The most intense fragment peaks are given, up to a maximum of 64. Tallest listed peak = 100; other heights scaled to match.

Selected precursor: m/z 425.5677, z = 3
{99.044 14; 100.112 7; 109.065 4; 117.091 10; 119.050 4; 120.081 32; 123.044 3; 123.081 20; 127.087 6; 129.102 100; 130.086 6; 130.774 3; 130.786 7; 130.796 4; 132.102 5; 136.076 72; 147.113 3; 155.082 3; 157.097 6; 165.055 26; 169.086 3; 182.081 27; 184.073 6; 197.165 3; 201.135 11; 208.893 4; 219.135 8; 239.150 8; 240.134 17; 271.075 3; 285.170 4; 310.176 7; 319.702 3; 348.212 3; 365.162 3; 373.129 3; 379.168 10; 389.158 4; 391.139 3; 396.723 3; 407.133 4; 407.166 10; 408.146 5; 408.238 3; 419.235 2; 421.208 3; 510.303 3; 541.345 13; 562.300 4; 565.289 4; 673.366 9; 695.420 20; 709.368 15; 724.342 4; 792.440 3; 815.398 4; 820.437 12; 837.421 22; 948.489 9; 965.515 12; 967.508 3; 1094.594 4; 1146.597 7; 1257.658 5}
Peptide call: KIREYFQKY
Assignment confidence: 99%
Mods: none; Monoisotopic mass: 1273.6819 Da; Share of listed intensity explained: 31%; Source protein: Spindle and kinetochore-associated protein 3 (SKA3, Q8IX90)
Fragment annotation: 182.081 y1+, 310.176 y2+, 1146.597 y8+, 419.235 b6++, 965.515 b7+, 421.208 y3-NH3+, 565.289 y8-NH3++, 510.303 b4-NH3+, 673.366 b5-NH3+, 820.437 b6-NH3+, 948.489 b7-NH3+, 562.300 internal-IREY, 120.081 immonium F, 136.076 immonium Y

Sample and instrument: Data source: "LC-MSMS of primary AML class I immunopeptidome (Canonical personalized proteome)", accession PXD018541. The biological material was derived from Homo sapiens. Sample conditions: material: leukemic blasts; clinical group: acute myeloid leukemia; extract: MHC class I peptides. These peptides were analyzed without prior protease digestion. Instrument used: Q Exactive HF.